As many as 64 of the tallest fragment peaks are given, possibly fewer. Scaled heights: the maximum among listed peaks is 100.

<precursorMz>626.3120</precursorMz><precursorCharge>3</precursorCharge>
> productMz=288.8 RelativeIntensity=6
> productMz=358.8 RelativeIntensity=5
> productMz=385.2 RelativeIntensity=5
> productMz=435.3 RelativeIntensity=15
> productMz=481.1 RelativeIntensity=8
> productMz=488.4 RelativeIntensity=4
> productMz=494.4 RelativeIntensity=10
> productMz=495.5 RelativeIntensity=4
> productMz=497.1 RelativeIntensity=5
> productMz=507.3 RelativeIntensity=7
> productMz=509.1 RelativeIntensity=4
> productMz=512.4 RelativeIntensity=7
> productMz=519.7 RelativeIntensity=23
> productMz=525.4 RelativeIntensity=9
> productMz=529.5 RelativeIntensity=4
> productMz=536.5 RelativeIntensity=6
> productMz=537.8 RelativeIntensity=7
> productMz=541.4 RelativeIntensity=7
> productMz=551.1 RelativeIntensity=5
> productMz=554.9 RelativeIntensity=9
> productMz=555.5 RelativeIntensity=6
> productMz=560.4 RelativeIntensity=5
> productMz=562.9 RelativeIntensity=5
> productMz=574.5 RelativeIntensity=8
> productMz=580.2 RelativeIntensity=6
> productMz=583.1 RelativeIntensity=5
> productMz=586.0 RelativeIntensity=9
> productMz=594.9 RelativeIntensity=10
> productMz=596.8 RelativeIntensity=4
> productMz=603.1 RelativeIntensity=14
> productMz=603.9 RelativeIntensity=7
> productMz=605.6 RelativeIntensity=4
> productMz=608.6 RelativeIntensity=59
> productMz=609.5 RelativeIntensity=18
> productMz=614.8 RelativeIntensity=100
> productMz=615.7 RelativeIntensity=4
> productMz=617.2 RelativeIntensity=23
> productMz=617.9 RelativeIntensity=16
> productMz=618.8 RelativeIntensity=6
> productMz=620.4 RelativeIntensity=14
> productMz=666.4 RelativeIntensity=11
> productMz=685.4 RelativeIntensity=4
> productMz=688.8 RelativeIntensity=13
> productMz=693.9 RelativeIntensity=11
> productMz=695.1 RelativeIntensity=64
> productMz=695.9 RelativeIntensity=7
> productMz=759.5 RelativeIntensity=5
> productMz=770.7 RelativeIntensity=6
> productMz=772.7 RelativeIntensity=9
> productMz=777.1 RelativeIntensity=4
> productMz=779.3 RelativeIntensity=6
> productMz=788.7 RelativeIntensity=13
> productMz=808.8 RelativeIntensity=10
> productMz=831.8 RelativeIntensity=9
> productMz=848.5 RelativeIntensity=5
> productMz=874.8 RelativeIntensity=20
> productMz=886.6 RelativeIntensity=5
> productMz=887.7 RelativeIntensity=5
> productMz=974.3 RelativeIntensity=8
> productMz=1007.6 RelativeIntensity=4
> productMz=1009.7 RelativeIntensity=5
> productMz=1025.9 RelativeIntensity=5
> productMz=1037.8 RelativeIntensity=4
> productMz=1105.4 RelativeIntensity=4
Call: QSSGENC(+71.04)DVVVNTLGKR [90%]
Formula: C75H129N25O29S
Mass error: +1.8 ppm
Explained intensity: 20%
Organism: Homo sapiens
Measured neutral mass: 1875.914 Da
What each peak is:
mz,ion
551.1,y(10)++
554.9,y(15)+++
574.5,y(5)
603.1,b(6)
620.4,parent-H2O+++
693.9,b(13)-H2O++
695.1,y(12)++
831.8,y(15)++
886.6,y(8)

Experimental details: Sampled organism(s): Homo sapiens. Recorded for this sample: run type: fraction series; strain: OECM-1 and SCC4 cell lysate (mixed); material: antigens immunoprecipitated with salivary IgA; treatment: pull-down with pooled salivary IgA (peptide M beads); extract: SDS-PAGE in-gel tryptic digest; fraction: gel slice 06. Cleaved with trypsin. MS/MS on LTQ Orbitrap XL, fragmentation by CID. MS2 resolution: low (0.5 m/z tolerance).